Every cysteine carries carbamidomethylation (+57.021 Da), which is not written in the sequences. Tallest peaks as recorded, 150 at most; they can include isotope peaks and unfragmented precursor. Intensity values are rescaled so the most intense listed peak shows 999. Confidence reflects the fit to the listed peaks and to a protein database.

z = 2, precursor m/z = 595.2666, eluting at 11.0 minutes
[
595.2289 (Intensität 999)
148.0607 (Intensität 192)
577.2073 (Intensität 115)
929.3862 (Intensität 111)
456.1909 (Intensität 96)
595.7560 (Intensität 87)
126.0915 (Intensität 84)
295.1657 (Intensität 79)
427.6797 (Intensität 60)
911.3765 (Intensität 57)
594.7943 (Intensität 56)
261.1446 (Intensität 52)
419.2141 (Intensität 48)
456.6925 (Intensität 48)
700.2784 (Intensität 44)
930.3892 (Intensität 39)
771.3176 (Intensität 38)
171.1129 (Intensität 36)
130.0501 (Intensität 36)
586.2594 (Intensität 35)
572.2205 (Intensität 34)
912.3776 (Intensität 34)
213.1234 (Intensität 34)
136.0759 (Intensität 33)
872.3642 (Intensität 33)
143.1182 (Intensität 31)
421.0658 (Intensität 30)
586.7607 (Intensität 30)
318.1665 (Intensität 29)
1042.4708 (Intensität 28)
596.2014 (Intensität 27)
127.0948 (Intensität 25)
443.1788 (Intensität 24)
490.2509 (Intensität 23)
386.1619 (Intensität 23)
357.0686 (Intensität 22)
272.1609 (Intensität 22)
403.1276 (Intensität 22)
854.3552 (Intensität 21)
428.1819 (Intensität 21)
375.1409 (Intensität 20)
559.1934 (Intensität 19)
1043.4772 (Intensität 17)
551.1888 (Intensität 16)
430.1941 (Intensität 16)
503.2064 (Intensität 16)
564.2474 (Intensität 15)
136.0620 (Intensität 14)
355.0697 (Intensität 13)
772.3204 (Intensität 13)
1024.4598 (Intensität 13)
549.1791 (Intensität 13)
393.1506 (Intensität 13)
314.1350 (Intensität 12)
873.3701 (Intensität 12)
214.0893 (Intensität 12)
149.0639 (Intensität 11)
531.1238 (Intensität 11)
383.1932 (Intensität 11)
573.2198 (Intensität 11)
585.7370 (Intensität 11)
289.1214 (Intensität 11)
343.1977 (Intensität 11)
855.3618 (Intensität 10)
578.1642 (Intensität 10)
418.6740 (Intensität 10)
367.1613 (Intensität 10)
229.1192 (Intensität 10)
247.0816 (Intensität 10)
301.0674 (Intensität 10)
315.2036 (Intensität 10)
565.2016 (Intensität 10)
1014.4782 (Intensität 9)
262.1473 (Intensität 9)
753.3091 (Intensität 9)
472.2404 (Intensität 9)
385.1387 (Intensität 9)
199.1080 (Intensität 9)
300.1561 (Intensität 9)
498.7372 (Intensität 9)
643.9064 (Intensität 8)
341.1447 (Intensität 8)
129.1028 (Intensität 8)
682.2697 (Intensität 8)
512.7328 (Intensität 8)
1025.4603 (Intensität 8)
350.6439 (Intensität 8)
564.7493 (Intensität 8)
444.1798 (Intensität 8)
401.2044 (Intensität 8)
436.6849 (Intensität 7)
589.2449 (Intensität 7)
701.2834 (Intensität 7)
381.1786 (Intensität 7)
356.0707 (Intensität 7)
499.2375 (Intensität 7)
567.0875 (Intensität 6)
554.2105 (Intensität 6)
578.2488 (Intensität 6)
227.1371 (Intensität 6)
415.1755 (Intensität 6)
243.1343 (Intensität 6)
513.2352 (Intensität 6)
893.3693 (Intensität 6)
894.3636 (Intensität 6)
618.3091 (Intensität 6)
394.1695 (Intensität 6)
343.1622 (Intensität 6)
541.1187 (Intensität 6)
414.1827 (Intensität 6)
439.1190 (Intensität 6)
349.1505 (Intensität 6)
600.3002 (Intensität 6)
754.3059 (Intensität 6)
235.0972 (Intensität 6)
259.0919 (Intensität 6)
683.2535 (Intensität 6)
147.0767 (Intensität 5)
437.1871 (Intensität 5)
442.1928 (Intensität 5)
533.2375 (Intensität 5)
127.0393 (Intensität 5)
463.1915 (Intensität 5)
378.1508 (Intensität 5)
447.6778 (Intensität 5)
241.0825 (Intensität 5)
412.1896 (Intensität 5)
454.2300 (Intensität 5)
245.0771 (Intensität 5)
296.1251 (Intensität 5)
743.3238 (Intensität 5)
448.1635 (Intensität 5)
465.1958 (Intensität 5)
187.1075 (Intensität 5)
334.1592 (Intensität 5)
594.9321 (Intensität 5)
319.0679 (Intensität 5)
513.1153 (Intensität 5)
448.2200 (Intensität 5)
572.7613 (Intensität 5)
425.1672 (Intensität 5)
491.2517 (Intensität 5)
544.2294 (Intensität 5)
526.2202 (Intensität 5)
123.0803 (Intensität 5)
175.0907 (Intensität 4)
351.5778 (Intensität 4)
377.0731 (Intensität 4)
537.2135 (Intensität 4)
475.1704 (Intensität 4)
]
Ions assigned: y1 148.0607, y2 261.1446, y3 318.1665, y4 419.2141, y5 490.2509, y6 618.3091, b2 199.1080, b3 314.1350, b4 443.1788, b5 572.2205, b6 700.2784, b7 771.3176, b8 872.3642, b9 929.3862, b10 1042.4708, y1-H2O 130.0501, y2-H2O 243.1343, y3-H2O 300.1561, y4-H2O 401.2044, y5-H2O 472.2404, y6-H2O 600.3002, b3-H2O 296.1251, b4-H2O 425.1672, b5-H2O 554.2105, b6-H2O 682.2697, b6-NH3 683.2535, b7-H2O 753.3091, b8-H2O 854.3552, b9-H2O 911.3765, b10-H2O 1024.4598, a2 171.1129, a5 544.2294, a7 743.3238, a10 1014.4782, precursor-H2O^2 586.2594, internal EE-H2O 241.0825, internal DE 245.0771, internal EE 259.0919, internal TGL 272.1609, internal ATGL 343.1977, internal EQAT 430.1941, internal TDEE 475.1704, y1+i 149.0639, y2+i 262.1473, b4+i 444.1798, y5+i 491.2517, b5+i 573.2198, precursor-H2O^2+i 586.7607, b6+i 701.2834, b7-H2O+i 754.3059, b7+i 772.3204, b8-H2O+i 855.3618, b8+i 873.3701, b9-H2O+i 912.3776, b9+i 930.3892, b10-H2O+i 1025.4603, b10+i 1043.4772
Match: PTDEEQATGLE
Match confidence: firm, 99%
Also possible: nothing close
Modified residues: none; Formula: C48H76N12O23; Precursor error: +3.4 ppm; Backbone bonds with an ion: 9 of 10; Source protein: Cytochrome c oxidase subunit 5B, mitochondrial (COX5B, P10606); Protein positions: 38-48; Species: Homo sapiens; Order not fixed by the main ion series: P1-T2

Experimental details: Species sampled: Homo sapiens. Sample conditions: strain: A375; material: melanoma cells; extract: MHC class I immunopeptides (mild acid elution); method: Orbitrap Astral, data dependent acquisition. Enzyme: none (no digestion step). Peptides were fragmented with HCD.